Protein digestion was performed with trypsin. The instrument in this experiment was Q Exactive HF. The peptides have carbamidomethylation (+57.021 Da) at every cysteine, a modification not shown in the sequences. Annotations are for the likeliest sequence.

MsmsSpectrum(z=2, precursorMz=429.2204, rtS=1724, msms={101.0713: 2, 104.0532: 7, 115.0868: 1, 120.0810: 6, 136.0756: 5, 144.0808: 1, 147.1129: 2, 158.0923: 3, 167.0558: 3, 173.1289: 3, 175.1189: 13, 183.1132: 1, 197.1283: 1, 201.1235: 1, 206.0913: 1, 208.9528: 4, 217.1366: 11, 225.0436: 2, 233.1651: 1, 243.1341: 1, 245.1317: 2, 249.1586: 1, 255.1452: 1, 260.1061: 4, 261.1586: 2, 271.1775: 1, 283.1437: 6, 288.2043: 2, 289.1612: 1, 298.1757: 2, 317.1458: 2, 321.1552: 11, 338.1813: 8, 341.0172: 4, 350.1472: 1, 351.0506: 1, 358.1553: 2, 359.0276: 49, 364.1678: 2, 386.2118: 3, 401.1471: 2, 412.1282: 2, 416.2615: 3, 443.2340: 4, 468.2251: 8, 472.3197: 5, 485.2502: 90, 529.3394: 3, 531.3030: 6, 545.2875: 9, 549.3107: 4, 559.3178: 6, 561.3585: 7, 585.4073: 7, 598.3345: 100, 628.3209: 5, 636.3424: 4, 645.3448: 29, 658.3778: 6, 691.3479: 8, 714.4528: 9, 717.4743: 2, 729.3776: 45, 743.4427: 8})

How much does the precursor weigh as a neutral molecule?
(m/z − 1.00728) × 2 = 856.426 Da.

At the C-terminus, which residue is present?
It is arginine (R).

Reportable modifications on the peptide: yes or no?
No modifications to list.

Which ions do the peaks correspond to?
175.1189 = y1 +R | 338.1813 = y2 +Y | 485.2502 = y3 +F | 598.3345 = y4 +I | 729.3776 = y5 +M | 260.1061 = b3 +GAM | 158.0923 = y1-NH3 | 321.1552 = y2-NH3 | 468.2251 = y3-NH3 | 101.0713 = a2 | 217.1366 = int. MI-CO | 233.1651 = int. IF-CO | 245.1317 = int. MI | 261.1586 = int. IF | 104.0532 = imm M | 120.0810 = imm F | 136.0756 = imm Y

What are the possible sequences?
- GAMIFYR (high, 99%)

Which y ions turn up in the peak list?
y1, y2, y3, y4 and y5.

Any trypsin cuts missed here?
No missed cleavages.

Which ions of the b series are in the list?
b3.

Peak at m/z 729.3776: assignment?
mz=729.3776; ion=y5; description=the last 5 residues (MIFYR), charge 1+